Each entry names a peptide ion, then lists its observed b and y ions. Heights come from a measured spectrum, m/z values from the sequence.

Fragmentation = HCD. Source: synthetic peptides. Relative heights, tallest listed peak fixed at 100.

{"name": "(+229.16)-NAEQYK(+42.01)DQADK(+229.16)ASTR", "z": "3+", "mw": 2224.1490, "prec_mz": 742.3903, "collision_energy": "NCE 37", "masses": [175.1190, 276.1666, 344.2131, 363.1987, 396.2505, 415.2502, 434.2358, 453.7639, 489.2825, 503.2638, 544.2928, 553.3118, 610.8253, 660.3251, 672.3514, 695.8781, 777.4097, 791.4937, 835.4147, 841.4390, 896.4675, 905.9603, 906.5206, 931.9861, 941.4788, 975.5021, 977.5577, 1005.5203, 1026.0259, 1105.6163, 1120.5472, 1220.6432, 1248.6058, 1390.7488, 1434.6698], "heights": [42, 7, 38, 11, 100, 25, 14, 6, 7, 2, 63, 96, 7, 1, 53, 9, 7, 20, 25, 7, 4, 3, 8, 2, 7, 2, 8, 11, 15, 9, 34, 9, 2, 5, 7], "ann": ["y1", "y2", "b1", "y3", "y5 2+", "b2", "y4", "y6 2+", "y7 2+", "b6 2+", "b3", "y8 2+", "y9 2+", "b9 2+", "b4", "y10 2+", "y11 2+", "y5", "b5", "y12 2+", "b11 2+", "y13 2+", "y6", "b12 2+", "y14 2+", "b13 2+", "y7", "b6", "b14 2+", "y8", "b7", "y9", "b8", "y10", "b10"]}

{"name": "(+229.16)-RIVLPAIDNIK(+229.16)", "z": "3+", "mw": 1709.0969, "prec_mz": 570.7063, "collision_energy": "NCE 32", "masses": [193.6393, 245.1835, 250.1813, 299.7155, 302.2050, 356.2576, 376.2757, 386.2713, 404.7840, 416.2605, 440.3025, 489.3598, 496.8445, 499.3554, 500.3055, 554.3580, 556.8475, 598.4238, 603.4027, 611.3795, 667.9215, 711.5079, 718.4297, 831.5137, 879.5977, 902.5508, 992.6818, 999.6036, 1107.7087, 1112.6876, 1221.7517], "heights": [1, 1, 1, 5, 2, 17, 76, 2, 21, 2, 54, 25, 45, 4, 11, 100, 2, 3, 50, 50, 18, 16, 60, 12, 31, 7, 7, 8, 7, 1, 6], "ann": ["b1 2+", "y2 2+", "b2 2+", "b3 2+", "y3 2+", "b4 2+", "y1", "b1", "b5 2+", "y5 2+", "b6 2+", "y2", "b7 2+", "b2", "y7 2+", "b8 2+", "y8 2+", "b3", "y3", "b9 2+", "b10 2+", "b4", "y4", "y5", "b6", "y6", "b7", "y7", "b8", "y8", "b9"]}

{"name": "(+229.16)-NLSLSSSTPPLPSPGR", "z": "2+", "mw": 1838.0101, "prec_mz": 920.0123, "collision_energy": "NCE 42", "masses": [175.1190, 329.1932, 344.2131, 416.2252, 457.2972, 513.2780, 544.3292, 626.3621, 723.4148, 744.4453, 820.4676, 831.4774, 918.5094, 921.5153, 1008.5472, 1019.5571, 1095.5793, 1182.6113, 1295.6954, 1382.7274, 1495.8115], "heights": [100, 21, 93, 4, 32, 32, 44, 2, 9, 19, 41, 11, 12, 5, 5, 10, 6, 11, 5, 7, 2], "ann": ["y1", "y3", "b1", "y4", "b2", "y5", "b3", "y6", "y7", "b5", "y8", "b6", "b7", "y9", "y10", "b8", "y11", "y12", "y13", "y14", "y15"]}